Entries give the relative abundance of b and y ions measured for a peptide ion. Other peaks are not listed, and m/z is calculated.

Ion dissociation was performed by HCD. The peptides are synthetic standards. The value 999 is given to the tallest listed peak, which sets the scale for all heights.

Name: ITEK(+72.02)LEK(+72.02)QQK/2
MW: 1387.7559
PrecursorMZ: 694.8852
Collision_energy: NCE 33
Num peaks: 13
147.11 410 y1
215.14 250 b2
275.17 187 y2
403.23 196 y3
523.30 102 y7^2
544.30 175 b4
603.35 519 y4
732.39 852 y5
786.42 40 b6
845.47 999 y6
1045.59 525 y7
1174.63 557 y8
1275.68 293 y9

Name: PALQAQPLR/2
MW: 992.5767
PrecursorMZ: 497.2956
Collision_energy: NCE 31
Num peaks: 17
169.10 999 b2
175.12 232 y1
257.16 6 y4^2
282.18 247 b3
288.20 52 y2
356.71 11 y6^2
385.26 257 y3
410.24 98 b4
413.25 26 y7^2
481.28 47 b5
513.31 175 y4
584.35 569 y5
609.34 45 b6
712.41 537 y6
819.47 8 b8
825.49 549 y7
896.53 427 y8

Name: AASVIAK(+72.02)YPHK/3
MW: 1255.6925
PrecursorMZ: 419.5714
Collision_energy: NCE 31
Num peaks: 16
143.08 954 b2
147.11 597 y1
191.12 246 y3^2
284.17 332 y2
329.18 152 b4
372.71 106 y5^2
381.22 832 y3
408.22 325 y6^2
464.77 339 y7^2
513.30 22 b6
544.29 492 y4
557.82 109 y9^2
744.40 455 y5
815.44 999 y6
928.53 575 y7
1027.59 15 y8

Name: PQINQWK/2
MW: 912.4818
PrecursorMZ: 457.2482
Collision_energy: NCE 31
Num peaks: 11
147.11 979 y1
226.12 999 b2
333.19 389 y2
339.20 246 b3
408.72 7 y6^2
461.25 287 y3
575.29 482 y4
581.30 214 b5
688.38 860 y5
767.38 44 b6
816.44 664 y6

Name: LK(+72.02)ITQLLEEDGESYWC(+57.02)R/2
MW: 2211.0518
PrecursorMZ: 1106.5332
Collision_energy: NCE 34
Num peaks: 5
175.12 590 y1
314.21 999 b2
427.29 233 b3
656.40 62 b5
769.48 59 b6

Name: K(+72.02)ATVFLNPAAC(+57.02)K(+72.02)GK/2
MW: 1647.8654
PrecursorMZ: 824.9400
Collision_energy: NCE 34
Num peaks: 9
147.11 155 y1
204.13 102 y2
272.16 845 b2
373.21 999 b3
404.25 291 y3
472.27 132 b8^2
472.28 132 b4
619.34 72 b5
917.45 51 y8

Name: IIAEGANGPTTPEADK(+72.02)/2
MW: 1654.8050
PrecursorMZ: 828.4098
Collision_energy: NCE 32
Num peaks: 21
227.18 652 b2
298.21 238 b3
465.72 73 y8^2
484.28 96 b5
494.24 90 y9^2
534.24 51 y4
551.26 10 y10^2
555.31 14 b6
615.29 81 y12^2
631.29 999 y5
715.33 102 y14^2
732.34 144 y6
833.39 38 y7
930.44 322 y8
987.46 448 y9
1101.51 457 y10
1172.54 60 y11
1229.56 280 y12
1322.66 19 b14
1358.61 132 y13
1429.64 173 y14

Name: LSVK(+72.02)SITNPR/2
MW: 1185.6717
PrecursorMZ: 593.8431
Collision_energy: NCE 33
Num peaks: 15
175.12 81 y1
201.12 154 b2
272.17 162 y2
300.19 106 b3
386.21 69 y3
401.24 23 b7^2
444.25 145 y7^2
487.26 197 y4
493.79 60 y8^2
500.31 23 b4
600.35 197 y5
687.38 999 y6
887.49 604 y7
986.56 191 y8
1073.59 104 y9

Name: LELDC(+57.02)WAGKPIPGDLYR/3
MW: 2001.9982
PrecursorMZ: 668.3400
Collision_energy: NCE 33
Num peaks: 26
175.12 105 y1
243.13 376 b2
312.16 14 y5^2
338.18 14 y2
360.69 147 y6^2
451.27 150 y3
529.80 21 y9^2
558.31 17 y10^2
566.29 62 y4
593.83 42 y11^2
623.31 73 y5
686.87 50 y12^2
720.37 710 y6
766.89 106 y13^2
817.35 16 b6
824.40 118 y14^2
833.45 47 y7
880.94 199 y15^2
930.50 999 y8
945.46 89 y16^2
1058.60 52 y9
1073.51 14 b9
1115.62 223 y10
1186.66 166 y11
1283.65 12 b11
1372.74 18 y12

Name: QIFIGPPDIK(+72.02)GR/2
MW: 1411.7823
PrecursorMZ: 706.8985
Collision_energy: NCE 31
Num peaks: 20
175.12 81 y1
232.14 33 y2
242.15 486 b2
379.21 25 y6^2
389.22 308 b3
427.74 280 y7^2
432.26 51 y3
502.30 24 b4
545.34 208 y4
559.32 17 b5
586.33 9 y10^2
591.33 15 b10^2
660.37 50 y5
757.42 137 y6
854.47 640 y7
911.49 999 y8
1024.58 377 y9
1171.65 502 y10
1181.66 6 b10
1284.73 3 y11

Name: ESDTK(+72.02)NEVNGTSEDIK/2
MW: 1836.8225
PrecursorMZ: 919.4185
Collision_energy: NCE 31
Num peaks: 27
147.11 657 y1
217.08 262 b2
260.20 821 y2
332.11 227 b3
375.22 369 y3
432.21 7 y8^2
433.16 265 b4
504.27 59 y4
546.26 381 y10^2
591.30 321 y5
603.29 88 y11^2
633.27 237 b5
692.35 241 y6
732.31 97 b13^2
747.32 47 b6
749.37 430 y7
753.87 86 y13^2
863.41 999 y8
962.48 817 y9
1089.47 27 b9
1091.52 591 y10
1146.49 13 b10
1205.56 691 y11
1334.57 45 b12
1405.68 166 y12
1506.73 56 y13
1621.76 10 y14

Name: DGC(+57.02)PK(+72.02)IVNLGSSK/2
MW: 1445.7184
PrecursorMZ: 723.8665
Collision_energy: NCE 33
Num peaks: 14
147.11 155 y1
173.06 120 b2
234.14 117 y2
321.18 81 y3
378.20 185 y4
491.28 149 y5
509.30 37 y9^2
557.83 999 y10^2
605.33 319 y6
666.35 79 y12^2
704.39 552 y7
817.48 518 y8
1017.59 207 y9
1114.65 931 y10

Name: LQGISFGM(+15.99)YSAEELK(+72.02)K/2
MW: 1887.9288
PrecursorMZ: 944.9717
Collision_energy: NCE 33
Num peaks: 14
147.11 268 y1
242.15 764 b2
299.17 999 b3
347.23 372 y2
460.31 185 y3
589.36 195 y4
718.40 223 y5
789.44 219 y6
876.47 434 y7
1039.53 300 y8
1243.59 340 y10
1390.66 102 y11
1477.69 347 y12
1647.79 111 y14

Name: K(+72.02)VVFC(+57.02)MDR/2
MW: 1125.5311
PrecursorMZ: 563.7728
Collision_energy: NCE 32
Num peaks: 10
175.12 999 y1
273.67 18 b4^2
290.15 113 y2
300.19 977 b2
399.26 252 b3
421.19 150 y3
463.71 33 y7^2
546.33 33 b4
706.36 113 b5
837.40 33 b6